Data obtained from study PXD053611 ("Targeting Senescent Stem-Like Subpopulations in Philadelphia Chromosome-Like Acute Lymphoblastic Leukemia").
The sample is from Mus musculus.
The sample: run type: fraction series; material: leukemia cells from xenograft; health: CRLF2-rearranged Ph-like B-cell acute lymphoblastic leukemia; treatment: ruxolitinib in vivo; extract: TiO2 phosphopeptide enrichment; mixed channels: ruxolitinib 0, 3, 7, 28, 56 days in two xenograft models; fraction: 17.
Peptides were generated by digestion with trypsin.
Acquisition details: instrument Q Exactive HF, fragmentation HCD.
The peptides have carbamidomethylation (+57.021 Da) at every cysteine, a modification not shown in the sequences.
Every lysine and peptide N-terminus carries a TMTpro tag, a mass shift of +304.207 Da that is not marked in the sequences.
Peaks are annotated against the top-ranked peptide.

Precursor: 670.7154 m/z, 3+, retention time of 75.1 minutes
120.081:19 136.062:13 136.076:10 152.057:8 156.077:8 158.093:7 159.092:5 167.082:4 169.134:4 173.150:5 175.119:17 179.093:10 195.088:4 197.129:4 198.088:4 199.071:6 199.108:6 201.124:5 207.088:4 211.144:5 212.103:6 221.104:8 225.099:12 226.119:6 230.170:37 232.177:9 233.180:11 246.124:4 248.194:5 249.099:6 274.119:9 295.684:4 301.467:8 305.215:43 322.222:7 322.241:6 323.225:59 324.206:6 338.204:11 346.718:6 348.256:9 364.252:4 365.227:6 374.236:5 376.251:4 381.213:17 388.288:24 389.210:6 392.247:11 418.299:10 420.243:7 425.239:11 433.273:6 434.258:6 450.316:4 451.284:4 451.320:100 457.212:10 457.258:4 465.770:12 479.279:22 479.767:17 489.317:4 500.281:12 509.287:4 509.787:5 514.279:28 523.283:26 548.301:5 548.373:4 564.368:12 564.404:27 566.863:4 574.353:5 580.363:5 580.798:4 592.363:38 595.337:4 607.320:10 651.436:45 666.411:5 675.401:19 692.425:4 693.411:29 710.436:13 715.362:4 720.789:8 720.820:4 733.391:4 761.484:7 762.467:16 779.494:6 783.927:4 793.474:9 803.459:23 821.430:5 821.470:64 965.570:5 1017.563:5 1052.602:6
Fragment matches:
- 451.320: y1 +K
- 564.404: y2 +L
- 651.436: y3 +S
- 779.494: y4 +Q
- 965.570: y5 +W
- 1052.602: y6 +S
- 595.337: y7²⁺ +H
- 392.247: b1 +S
- 479.279: b2 +S
- 592.363: b3 +L
- 693.411: b4 +T
- 821.470: b5 +Q
- 479.767: b6²⁺ +H
- 523.283: b7²⁺ +S
- 761.484: y4-H2O
- 762.467: y4-NH3
- 574.353: b3-H2O
- 675.401: b4-H2O
- 803.459: b5-H2O
- 514.279: b7-H2O²⁺
- 607.320: b8-H2O²⁺
- 715.362: b10-NH3²⁺
- 364.252: a1
- 451.284: a2
- 564.368: a3
- 793.474: a5
- 201.124: internal-SL
- 207.088: internal-HS-H2O
- 225.099: internal-HS
- 246.124: internal-SW-CO
- 274.119: internal-SW
- 159.092: immonium W
- 305.215: cleaved tag
Peptide matches:
#1 SSLTQHSWQSLK [99%]
Elemental formula: C77[13C]14H146N20[15N]4O26
Calculated mass: 2009.1191 Da
Matched intensity: 52%
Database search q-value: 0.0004
Protein: Telomeric repeat-binding factor 2-interacting protein 1 (Terf2ip, Q91VL8)
Organism: Mus musculus
Precursor neutral mass: 2009.124 Da
Order taken from the database: none